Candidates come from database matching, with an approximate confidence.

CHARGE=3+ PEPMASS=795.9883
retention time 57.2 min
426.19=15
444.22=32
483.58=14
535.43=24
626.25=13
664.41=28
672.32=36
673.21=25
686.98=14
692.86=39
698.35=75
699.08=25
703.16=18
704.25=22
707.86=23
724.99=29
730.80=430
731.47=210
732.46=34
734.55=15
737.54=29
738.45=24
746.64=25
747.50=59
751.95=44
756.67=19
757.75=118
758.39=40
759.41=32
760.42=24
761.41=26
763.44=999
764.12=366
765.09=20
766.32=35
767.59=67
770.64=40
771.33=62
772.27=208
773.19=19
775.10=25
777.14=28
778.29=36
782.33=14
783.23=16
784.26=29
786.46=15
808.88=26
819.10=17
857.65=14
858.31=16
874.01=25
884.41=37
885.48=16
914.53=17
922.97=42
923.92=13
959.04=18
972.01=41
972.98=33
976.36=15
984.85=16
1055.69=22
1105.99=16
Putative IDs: {"KGS(ph)AEGS(ph)S(ph)DEEGKLVIDEPAK": "likely"}
Observed mass: 2384.943 Da
Peak identities:
m/z 444.22: y(4)
m/z 535.43: y(10)(2+)
m/z 664.41: y(12)(2+)
m/z 672.32: y(6)
m/z 763.44: p-98(3+)
m/z 771.33: y(7)
m/z 777.14: b(7)
m/z 884.41: y(8)
m/z 885.48: y(8) iso1
m/z 922.97: b(17)-98(2+)
m/z 972.01: b(17)(2+)

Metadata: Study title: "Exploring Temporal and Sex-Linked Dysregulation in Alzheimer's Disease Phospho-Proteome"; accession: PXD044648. Sample organism: Mus musculus. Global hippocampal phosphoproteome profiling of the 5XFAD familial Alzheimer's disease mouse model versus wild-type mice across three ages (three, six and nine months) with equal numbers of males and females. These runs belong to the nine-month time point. Experimental condition: material: hippocampus; time: 9 months of age; extract: TiO2-enriched phosphopeptides. Peptides were generated by digestion with trypsin. Acquired on LTQ Orbitrap Elite with CID. Expect fragment mass errors of up to 0.5 m/z.